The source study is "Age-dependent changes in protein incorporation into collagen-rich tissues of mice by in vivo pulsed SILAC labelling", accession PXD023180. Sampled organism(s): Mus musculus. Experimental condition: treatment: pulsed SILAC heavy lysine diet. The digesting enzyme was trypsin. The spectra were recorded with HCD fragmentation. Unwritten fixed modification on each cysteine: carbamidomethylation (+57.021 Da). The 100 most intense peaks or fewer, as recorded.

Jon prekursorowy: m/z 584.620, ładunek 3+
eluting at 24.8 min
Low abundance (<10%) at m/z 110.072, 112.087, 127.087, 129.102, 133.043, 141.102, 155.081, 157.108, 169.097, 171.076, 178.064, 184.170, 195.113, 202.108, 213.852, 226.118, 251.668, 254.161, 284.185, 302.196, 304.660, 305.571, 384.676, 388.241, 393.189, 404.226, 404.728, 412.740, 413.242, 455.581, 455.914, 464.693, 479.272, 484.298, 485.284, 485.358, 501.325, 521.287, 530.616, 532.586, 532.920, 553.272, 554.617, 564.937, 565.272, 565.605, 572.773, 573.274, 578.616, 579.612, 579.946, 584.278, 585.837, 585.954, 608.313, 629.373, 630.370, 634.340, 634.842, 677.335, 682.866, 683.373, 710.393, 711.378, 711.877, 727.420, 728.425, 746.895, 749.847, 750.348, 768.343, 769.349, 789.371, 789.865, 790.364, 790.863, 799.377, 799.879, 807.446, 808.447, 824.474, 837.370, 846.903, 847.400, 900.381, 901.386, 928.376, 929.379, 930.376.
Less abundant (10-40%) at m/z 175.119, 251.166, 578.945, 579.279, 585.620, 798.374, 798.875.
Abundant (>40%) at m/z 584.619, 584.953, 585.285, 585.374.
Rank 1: RPPQECCPPELGRR
Chance of being right: 0.99
Modifications: only the fixed ones
Explained intensity: 75%
Cleavages seen: 10 of 13
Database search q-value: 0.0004
From protein: EMILIN-1 (Emilin1, Q99K41)
Protein positions: 349-362
Protein's organism: Mus musculus
Neutral mass: 1750.838 Da
Order taken from the database: P3-Q4, P9-E10, G12-R13
Peak identities:
  112.09 imm R-NH3
  133.04 imm C(cam)
  157.11 y1-H2O
  175.12 y1
  195.11 internal PP
  226.12 internal PQ
  251.17 y4(2+)
  251.67 y4(2+)+i
  254.16 b2
  304.66 b5(2+)
  384.68 b6(2+)
  388.24 y3
  404.23 y7-NH3(2+)
  404.73 y7-NH3(2+)+i
  412.74 y7(2+)
  413.24 y7(2+)+i
  464.69 b7(2+)
  479.27 b4
  484.30 y4-NH3
  501.33 y4
  532.59 y13(3+)
  532.92 y13(3+)+i
  572.77 y9(2+)
  573.27 y9(2+)+i
  578.62 parent-H2O(3+)
  578.95 parent-NH3(3+)
  579.28 parent-NH3(3+)+i
  579.61 parent-NH3(3+)+2i
  579.95 parent-NH3(3+)+3i
  584.62 parent(3+)
  584.95 parent(3+)+i
  585.29 parent(3+)+2i
  585.62 parent(3+)+3i
  608.31 b5
  710.39 y6-NH3
  727.42 y6
  728.43 y6+i
  749.85 y12(2+)
  750.35 y12(2+)+i
  768.34 b6
  769.35 b6+i
  789.37 b13(2+)
  789.87 y13-NH3(2+)
  790.36 y13-NH3(2+)+i
  790.86 y13-NH3(2+)+2i
  798.37 y13(2+)
  798.88 y13(2+)+i
  799.38 y13(2+)+2i
  799.88 y13(2+)+3i
  807.45 y7-NH3
  808.45 y7-NH3+i
  824.47 y7
  900.38 a7
  901.39 a7+i
  928.38 b7
  929.38 b7+i
  930.38 b7+2i